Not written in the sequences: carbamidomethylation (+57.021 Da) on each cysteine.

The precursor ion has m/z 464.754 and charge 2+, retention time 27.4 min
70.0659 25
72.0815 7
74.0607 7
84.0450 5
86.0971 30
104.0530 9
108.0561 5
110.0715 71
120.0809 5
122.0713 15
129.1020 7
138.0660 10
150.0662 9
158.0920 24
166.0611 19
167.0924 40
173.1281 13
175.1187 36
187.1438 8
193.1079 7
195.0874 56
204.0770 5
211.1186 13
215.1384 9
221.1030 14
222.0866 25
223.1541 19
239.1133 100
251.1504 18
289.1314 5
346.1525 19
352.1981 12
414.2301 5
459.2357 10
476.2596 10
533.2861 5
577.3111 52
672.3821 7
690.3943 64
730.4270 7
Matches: {"THLTIGMR": "99%"}
Mods: none | Chemical formula: C39H69N13O11S | Theoretical neutral mass: 927.4960 Da | Share of listed intensity explained: 67% | Bond coverage: 5 of 7 | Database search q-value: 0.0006 | Species: Homo sapiens | Observed mass: 927.493 Da
Labelled peaks:
| m/z | ion |
|---|---|
| 74.0607 | a1+ |
| 86.0971 | immonium L/I |
| 104.0530 | immonium M |
| 110.0715 | immonium H |
| 158.0920 | y1-NH3+ |
| 175.1187 | y1+ |
| 187.1438 | LT-CO internal |
| 211.1186 | a2+ |
| 215.1384 | LT internal |
| 221.1030 | b2-H2O+ |
| 223.1541 | HL-CO internal |
| 239.1133 | b2+ |
| 251.1504 | HL internal |
| 289.1314 | y2-NH3+ |
| 346.1525 | y3-NH3+ |
| 352.1981 | b3+ |
| 414.2301 | y7++ |
| 459.2357 | y4-NH3+ |
| 476.2596 | y4+ |
| 577.3111 | y5+ |
| 672.3821 | y6-H2O+ |
| 690.3943 | y6+ |

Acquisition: Taxonomy: Homo sapiens. The sample: material: skin, forearm (sun-exposed). The digest was prepared with trypsin. Tandem mass spectra were obtained on LTQ Orbitrap Velos.